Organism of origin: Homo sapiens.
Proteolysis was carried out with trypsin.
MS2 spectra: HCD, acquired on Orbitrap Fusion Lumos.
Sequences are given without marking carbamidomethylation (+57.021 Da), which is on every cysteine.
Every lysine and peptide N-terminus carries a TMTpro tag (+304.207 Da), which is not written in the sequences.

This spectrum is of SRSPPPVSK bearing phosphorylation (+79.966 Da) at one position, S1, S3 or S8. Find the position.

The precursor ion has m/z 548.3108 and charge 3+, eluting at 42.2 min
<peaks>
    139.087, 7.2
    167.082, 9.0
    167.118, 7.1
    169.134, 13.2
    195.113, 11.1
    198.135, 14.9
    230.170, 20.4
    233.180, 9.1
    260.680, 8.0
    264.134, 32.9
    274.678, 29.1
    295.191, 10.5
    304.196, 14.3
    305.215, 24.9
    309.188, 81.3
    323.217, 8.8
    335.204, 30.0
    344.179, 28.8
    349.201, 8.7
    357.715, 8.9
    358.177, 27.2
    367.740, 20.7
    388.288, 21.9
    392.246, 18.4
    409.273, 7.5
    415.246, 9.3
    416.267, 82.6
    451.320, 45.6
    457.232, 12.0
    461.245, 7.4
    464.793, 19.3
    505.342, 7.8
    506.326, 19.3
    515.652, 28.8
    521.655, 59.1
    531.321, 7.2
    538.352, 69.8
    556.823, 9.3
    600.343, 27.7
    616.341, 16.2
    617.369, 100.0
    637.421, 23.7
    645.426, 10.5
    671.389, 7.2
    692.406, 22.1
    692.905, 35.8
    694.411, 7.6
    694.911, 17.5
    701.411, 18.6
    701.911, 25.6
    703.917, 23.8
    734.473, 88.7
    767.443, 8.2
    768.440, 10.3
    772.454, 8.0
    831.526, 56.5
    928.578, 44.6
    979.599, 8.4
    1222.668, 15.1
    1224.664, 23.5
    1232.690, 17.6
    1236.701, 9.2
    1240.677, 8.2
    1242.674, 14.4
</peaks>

S3 accounts for b2++ at 274.678 and b1+ at 392.246, which S1 cannot do. The fragment evidence, y5++ at 416.267, y2+ at 538.352 and y4+ at 734.473, agrees with S3 but not with S8. The peptide is SRS(+79.97)PPPVSK, with the modification on S3.

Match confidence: secure, 99%
Fragment ions: 167.118: int. PP-CO | 195.113: int. PP | 274.678: b2++ | 305.215: intact tag | 309.188: b3-H3PO4++ | 357.715: b4-H3PO4++ | 358.177: b3++ | 367.740: y4++ | 392.246: b1+ | 416.267: y5++ | 451.320: y1+ | 464.793: y6++ | 515.652: precursor-H3PO4+++ | 531.321: b2-NH3+ | 538.352: y2+ | 617.369: b3-H3PO4+ | 637.421: y3+ | 734.473: y4+ | 831.526: y5+ | 928.578: y6+